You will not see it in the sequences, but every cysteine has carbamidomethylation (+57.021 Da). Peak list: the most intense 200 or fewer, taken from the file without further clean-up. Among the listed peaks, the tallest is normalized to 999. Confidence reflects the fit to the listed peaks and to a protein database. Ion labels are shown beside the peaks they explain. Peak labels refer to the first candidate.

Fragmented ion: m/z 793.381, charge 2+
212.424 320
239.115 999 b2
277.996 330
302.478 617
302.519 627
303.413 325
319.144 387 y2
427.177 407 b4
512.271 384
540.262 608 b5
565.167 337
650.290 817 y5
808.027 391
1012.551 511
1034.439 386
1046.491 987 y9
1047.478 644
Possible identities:
- THGMLPGLEPFSHY (confidence 0.90)
Mods: none; Elemental formula: C73H104N18O20S; Share of listed intensity explained: 46%; Bond coverage: 5 of 13; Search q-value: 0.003; From protein: Neuronal cell adhesion molecule (NRCAM, Q92823); Position in protein: 911-924; Species: Homo sapiens; Neutral mass: 1584.747 Da; Residues whose order the peaks leave open: T1-H2, G3-M4, P6-E9, P10-S12, H13-Y14

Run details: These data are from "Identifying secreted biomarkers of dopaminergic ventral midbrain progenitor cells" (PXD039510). The specimen is from Homo sapiens. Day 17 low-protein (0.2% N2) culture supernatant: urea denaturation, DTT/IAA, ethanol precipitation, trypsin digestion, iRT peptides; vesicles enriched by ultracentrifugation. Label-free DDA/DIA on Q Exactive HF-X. The sample: method: label-free LC-MS/MS, Q Exactive HF-X. Cleaved with trypsin. The data were collected using HCD fragmentation.